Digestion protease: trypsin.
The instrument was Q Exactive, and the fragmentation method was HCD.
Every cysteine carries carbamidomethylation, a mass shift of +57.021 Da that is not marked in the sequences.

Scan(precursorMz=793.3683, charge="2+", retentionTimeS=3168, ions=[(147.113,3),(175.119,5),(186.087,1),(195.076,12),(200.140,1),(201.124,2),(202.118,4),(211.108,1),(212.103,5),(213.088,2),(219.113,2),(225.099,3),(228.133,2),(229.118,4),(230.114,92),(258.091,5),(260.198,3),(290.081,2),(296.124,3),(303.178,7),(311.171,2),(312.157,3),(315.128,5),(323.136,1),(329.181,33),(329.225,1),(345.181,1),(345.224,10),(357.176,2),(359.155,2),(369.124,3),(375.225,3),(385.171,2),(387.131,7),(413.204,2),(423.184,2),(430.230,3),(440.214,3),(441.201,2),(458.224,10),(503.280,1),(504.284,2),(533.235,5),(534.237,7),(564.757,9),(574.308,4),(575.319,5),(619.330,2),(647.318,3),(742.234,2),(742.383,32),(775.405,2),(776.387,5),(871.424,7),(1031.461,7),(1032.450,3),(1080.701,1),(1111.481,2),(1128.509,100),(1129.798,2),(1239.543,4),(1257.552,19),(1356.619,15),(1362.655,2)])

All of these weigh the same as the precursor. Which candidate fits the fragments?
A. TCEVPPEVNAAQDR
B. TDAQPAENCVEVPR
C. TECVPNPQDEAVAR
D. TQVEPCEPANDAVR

D

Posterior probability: 0.99
Matched peaks: 175.119 [y(1)] | 345.224 [y(3)] | 742.383 [y(7)] | 871.424 [y(8)] | 1031.461 [y(9)] | 1128.509 [y(10)] | 564.757 [y(10)++] | 1257.552 [y(11)] | 1356.619 [y(12)] | 230.114 [b(2)] | 329.181 [b(3)] | 458.224 [b(4)] | 1111.481 [y(10)-NH3] | 1239.543 [y(11)-H2O] | 212.103 [b(2)-H2O] | 213.088 [b(2)-NH3] | 311.171 [b(3)-H2O] | 312.157 [b(3)-NH3] | 440.214 [b(4)-H2O] | 441.201 [b(4)-NH3] | 202.118 [a(2)] | 430.230 [a(4)] | 186.087 [internal-AN] | 200.140 [internal-QV-CO] | 201.124 [internal-VE-CO] | 211.108 [internal-VE-H2O] | 228.133 [internal-QV] | 229.118 [internal-VE] | 258.091 [internal-PC] | 290.081 [internal-CE] | 357.176 [internal-QVE] | 369.124 [internal-EPC-H2O] | 387.131 [internal-EPC]